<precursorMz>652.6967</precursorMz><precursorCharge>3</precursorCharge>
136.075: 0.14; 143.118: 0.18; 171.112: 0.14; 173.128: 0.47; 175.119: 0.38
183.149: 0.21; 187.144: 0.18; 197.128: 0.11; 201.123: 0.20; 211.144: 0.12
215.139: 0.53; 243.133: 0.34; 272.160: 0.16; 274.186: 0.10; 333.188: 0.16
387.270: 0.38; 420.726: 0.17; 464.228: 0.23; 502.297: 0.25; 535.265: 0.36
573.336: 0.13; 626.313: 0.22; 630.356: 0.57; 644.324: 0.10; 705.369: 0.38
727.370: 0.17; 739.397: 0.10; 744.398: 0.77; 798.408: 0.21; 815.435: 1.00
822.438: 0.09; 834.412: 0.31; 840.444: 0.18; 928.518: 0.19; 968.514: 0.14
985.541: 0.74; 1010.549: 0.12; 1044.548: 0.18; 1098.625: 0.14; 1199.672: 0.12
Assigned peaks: 175.119 -> y1; 274.186 -> y2; 387.270 -> y3; 502.297 -> y4; 573.336 -> y5; 630.356 -> y6; 744.398 -> y7; 815.435 -> y8; 928.518 -> y9; 985.541 -> y10; 1098.625 -> y11; 1199.672 -> y12; 243.133 -> b2; 644.324 -> b7; 727.370 -> y7-NH3; 798.408 -> y8-NH3; 968.514 -> y10-NH3; 626.313 -> b7-H2O; 739.397 -> b8-H2O; 840.444 -> b9-H2O; 1010.549 -> b11-H2O; 215.139 -> a2; 272.160 -> a3; 143.118 -> int LG-CO; 171.112 -> int LG
Candidate: LEGTAATITLGIANGADIVR
Confidence in the match: confident
Modifications: none; Cleavages seen: 14 of 19; Source protein: Dihydropteroate synthase (Cthe_2581, A3DIK2); Position in protein: 354-373; Protein's organism: Acetivibrio thermocellus; Precursor neutral mass: 1955.068 Da; Stretches of unproven order: L1-E2, G3-T7

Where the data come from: Sample conditions: organism: SEM1b microbial consortium (Ruminiclostridium thermocellum, Coprothermobacter proteolyticus, Methanothermobacter thermautotrophicus and others); material: cells from culture; medium: spruce cellulose medium; time: 18 h. Peptides were produced with trypsin as the protease. Tandem mass spectra were obtained on Q Exactive by means of HCD fragmentation.